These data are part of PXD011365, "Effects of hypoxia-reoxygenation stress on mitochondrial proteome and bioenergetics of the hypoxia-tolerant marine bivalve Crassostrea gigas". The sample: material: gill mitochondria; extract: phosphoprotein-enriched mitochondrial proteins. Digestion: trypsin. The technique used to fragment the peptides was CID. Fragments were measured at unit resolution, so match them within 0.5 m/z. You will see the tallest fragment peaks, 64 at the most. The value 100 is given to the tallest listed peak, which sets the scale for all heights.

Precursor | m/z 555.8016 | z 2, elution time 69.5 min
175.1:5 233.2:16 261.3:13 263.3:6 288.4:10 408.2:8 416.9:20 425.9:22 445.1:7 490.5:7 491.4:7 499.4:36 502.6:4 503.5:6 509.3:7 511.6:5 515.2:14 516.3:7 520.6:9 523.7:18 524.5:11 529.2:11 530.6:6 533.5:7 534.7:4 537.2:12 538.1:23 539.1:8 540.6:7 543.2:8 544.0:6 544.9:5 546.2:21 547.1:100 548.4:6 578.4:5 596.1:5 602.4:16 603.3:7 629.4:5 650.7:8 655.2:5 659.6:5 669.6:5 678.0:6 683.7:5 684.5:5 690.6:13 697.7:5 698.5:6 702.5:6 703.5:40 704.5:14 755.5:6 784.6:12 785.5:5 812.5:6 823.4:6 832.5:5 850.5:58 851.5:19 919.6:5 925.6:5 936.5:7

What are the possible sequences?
{"IFM(+15.99)TSNLIR": "99%"}

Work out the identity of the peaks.
precursor-H2O(2+) 547.1, y7 850.5, y6 703.5, y8(2+) 499.4, y7(2+) 425.9, y7-H2O(2+) 416.9, y7 iso1 851.5, a2 233.2, y5 602.4, y6 iso1 704.5, b2 261.3, y2 288.4, b3 408.2, b8 936.5, y5 iso1 603.3, b4 509.3, b7 823.4, y1 175.1, y7-H2O 832.5, b8-NH3 919.6